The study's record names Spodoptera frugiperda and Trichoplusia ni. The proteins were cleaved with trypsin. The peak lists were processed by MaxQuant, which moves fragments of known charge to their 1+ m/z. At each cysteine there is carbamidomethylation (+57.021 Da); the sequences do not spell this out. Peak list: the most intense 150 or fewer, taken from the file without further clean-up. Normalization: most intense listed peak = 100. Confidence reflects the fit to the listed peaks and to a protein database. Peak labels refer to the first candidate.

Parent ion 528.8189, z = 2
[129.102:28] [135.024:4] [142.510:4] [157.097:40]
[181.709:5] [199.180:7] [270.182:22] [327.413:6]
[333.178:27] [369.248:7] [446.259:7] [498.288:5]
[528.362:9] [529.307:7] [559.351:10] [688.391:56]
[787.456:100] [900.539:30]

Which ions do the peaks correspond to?
- a_1, 129.102
- b_1, 157.097
- b_2, 270.182
- y_3, 333.178
- b_3, 369.248
- y_4, 446.259
- b_4, 498.288
- y_5, 559.351
- y_6, 688.391
- y_7, 787.456
- y_8, 900.539

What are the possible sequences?
(+43.01)-LLVELIGEK - 90%

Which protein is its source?
ribonucleoside-diphosphate reductase (LOC113496347, A0A7E5VSQ2, Trichoplusia ni), residues 322 to 330.